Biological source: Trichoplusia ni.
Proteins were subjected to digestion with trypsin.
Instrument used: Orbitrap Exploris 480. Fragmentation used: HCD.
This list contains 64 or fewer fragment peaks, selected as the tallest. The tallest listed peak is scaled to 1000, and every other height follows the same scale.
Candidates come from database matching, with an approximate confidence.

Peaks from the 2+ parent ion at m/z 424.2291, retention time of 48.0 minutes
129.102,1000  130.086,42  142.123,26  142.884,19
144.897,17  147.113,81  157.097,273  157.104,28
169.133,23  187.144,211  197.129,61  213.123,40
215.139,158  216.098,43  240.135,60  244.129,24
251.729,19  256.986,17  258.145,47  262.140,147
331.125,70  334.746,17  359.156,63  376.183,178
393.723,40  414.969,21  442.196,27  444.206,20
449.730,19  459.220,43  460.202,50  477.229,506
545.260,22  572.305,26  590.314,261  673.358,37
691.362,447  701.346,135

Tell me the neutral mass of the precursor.
Take the m/z, subtract 1.00728, multiply what remains by 2, and you get 846.444 Da.

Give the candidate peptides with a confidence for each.
[Carbamyl]-ITITNDK
Probability correct: 90%
Runners-up: none in contention

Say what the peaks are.
129.102 = a1 | 477.229 = y4 | 691.362 = y6 | 157.097 = b1 | 590.314 = y5 | 187.144 = TI-CO internal | 376.183 = y3 | 215.139 = TI internal | 262.140 = y2 | 701.346 = b6 | 147.113 = y1 | 331.125 = TND internal | 359.156 = y3-NH3 | 197.129 = TI-H2O internal | 240.135 = b2-H2O | 460.202 = y4-NH3 | 258.145 = b2 | 216.098 = TN internal | 459.220 = y4-H2O | 130.086 = y1-NH3 | 673.358 = y6-H2O | 572.305 = y5-H2O | 244.129 = y2-H2O | 444.206 = ITND internal